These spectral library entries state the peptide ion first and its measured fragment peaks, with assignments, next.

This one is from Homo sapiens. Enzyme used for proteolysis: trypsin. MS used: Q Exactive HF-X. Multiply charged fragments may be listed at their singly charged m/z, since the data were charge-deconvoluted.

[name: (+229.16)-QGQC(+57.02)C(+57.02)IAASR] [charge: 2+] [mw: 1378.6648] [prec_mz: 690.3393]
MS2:
112.05 17%
112.09 4% immonium R-NH3
133.04 3% immonium C(cam)
136.06 12%
138.06 3%
152.06 2%
158.09 4% y1-NH3
173.15 2%
175.12 23% y1
175.16 4%
186.15 1%
188.16 2%
204.09 4%
230.17 27% intact tag
245.12 3% y2-NH3
247.20 2%
248.18 1%
304.01 2%
306.05 2%
316.16 2% y3-NH3
330.23 7% a1
341.18 4%
352.17 3%
358.23 7% b1
360.69 4%
374.22 2%
376.28 3%
386.68 1%
387.19 2%
393.25 2%
403.68 3%
404.22 2% y4
415.25 3% b2
443.23 4%
517.31 1% y5
543.31 5% b3
668.00 1%
681.33 3% precursor-H2O(2+)
684.69 2%
703.34 3% b4
753.73 2%
754.39 2%
760.73 2%
772.36 3%
811.76 1%
835.37 2% a5
837.37 3% y7
863.37 12% b5
976.46 5% b6
1022.45 13% y9
1047.49 2% b7
1118.53 2% b8
1130.57 1%
1132.53 1%
1150.51 2%
1186.65 6%
1205.54 2%
1206.52 5%
1223.55 51%
1246.64 6%
1288.66 3%
1362.65 9%
1379.67 100% precursor
1462.74 5%
//
Est. probability: 99%

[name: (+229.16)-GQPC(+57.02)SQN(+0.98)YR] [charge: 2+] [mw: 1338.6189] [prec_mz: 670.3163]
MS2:
101.07 1% immonium Q
112.09 2% immonium R-NH3
115.09 2%
136.08 5% immonium Y
158.09 5% y1-NH3
175.12 20% y1
188.16 1%
206.09 4%
230.17 13% intact tag
251.10 2%
258.09 2% int(PC(+57.02))
259.20 2% a1
272.17 3%
273.21 3%
287.19 6% b1
304.22 1%
320.17 1% y2-H2O
321.16 7% y2-NH3
338.18 100% y2
344.21 2%
364.16 1%
387.26 9% a2
407.20 3%
415.25 22% b2
415.29 1%
435.20 2% y3-H2O
436.18 2% y3-NH3
443.28 2%
453.21 3% y3
542.35 2%
588.21 2% int(PC(+57.02)SQN(+0.98))
599.37 7%
623.69 1%
642.41 2%
644.34 2% a4
661.81 2% precursor-NH3(2+)
672.33 4% b4
731.37 1% a5
759.36 2% b5
789.39 1%
859.43 1% a6
887.42 3% b6
905.44 2%
925.38 3% y7
930.46 1%
985.42 1% b7-NH3
1002.45 21% b7
1110.46 2%
1119.53 4%
1183.50 15%
1275.66 16%
1339.62 28% precursor
//
Est. probability: 99%

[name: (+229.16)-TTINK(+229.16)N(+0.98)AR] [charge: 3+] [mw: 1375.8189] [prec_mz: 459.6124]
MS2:
102.05 2%
110.07 12%
112.09 6% immonium R-NH3
114.07 5%
115.09 4%
116.07 5%
136.08 2%
138.06 4%
144.07 7%
158.09 14% y1-NH3
173.15 3%
175.12 37% y1
176.16 3%
186.08 3%
186.12 2%
187.11 2%
188.16 3%
213.93 4%
229.13 9% y2-NH3
230.17 34% intact tag
246.16 100% y2
303.22 3% a1
331.22 7% b1
358.24 5%
376.28 5%
388.24 3%
430.25 7%
432.27 12% b2
488.28 3%
543.33 3%
545.35 4% b3
579.33 3%
587.34 5% int(NK(+229.16)N(+0.98))
601.34 3%
659.39 3% b4
672.38 3%
673.38 5%
698.44 4%
700.42 2% int(INK(+229.16)N(+0.98))
715.47 12%
760.40 5%
762.42 4%
763.41 5%
764.48 3%
801.47 3%
945.58 3% y6
973.55 16%
977.56 4%
988.66 4% a5
1016.65 4% b5
1046.62 3% y7
1059.69 5%
1060.58 5%
1062.57 5%
1068.59 3%
1087.65 6%
1131.68 50% b6
1147.66 4%
1184.63 2%
1204.69 2%
1218.70 19%
1221.71 19%
1312.81 3%
1376.83 25% precursor
//
Est. probability: 99%

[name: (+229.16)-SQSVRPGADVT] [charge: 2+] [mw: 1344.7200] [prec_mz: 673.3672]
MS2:
120.07 1% y1
155.08 1%
175.12 1%
175.16 1%
186.15 1%
187.11 2%
214.35 2%
226.12 2% int(PGA)
230.17 9% intact tag
289.21 1% a1
317.20 3% b1
341.15 12% int(PGAD)
380.24 2%
412.22 1%
440.21 2% int(PGADV)
445.26 3% b2
480.22 1%
506.79 1% b8(2+)
515.30 2%
515.80 3%
532.29 4% b3
555.30 1% b9-H2O(2+)
559.27 3% y6
573.31 3%
603.37 1% a4
631.36 3% b4
648.39 1%
742.44 1%
745.44 1%
770.44 12% b5-NH3
787.46 8% b5
901.47 2% y9
924.51 1% b7-NH3
971.47 4%
972.48 5%
984.58 2%
1029.53 2% y10
1055.61 8%
1088.55 2%
1110.57 4% b9-NH3
1116.56 4%
1127.60 63% b9
1171.59 3%
1189.60 33%
1226.67 3% b10
1244.68 14%
1283.73 10%
1301.70 3%
1327.71 6%
1344.83 4%
1345.73 100% precursor
//
Est. probability: 99%

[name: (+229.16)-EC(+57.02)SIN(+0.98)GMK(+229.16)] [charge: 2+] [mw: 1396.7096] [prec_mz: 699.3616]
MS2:
101.07 2%
110.07 4%
136.08 1%
160.04 1%
173.15 2%
175.12 4%
175.16 3%
178.05 4%
186.15 2%
188.16 2%
213.16 5%
213.17 13%
230.17 41% intact tag
245.18 1%
248.18 3%
304.01 1%
331.22 8% a1
359.21 11% b1
376.28 14% y1
457.30 2%
473.33 6%
491.25 2% a2
519.24 6% b2
564.34 45% y3
578.28 3% a3
592.37 2%
606.28 14% b3
633.36 2%
667.38 8%
667.42 3%
679.36 23% y4
690.36 3% precursor-H2O(2+)
691.36 6% a4
701.35 1% b4-H2O
719.36 6% b4
737.37 3%
792.45 3% y5
834.39 31% b5
879.48 3% y6
891.41 1% b6
891.47 1%
1022.45 2% b7
1039.51 3% y7
1168.56 2%
1177.62 2%
1223.57 1%
1225.58 1%
1241.59 34%
1397.72 100% precursor
1443.14 1%
//
Est. probability: 99%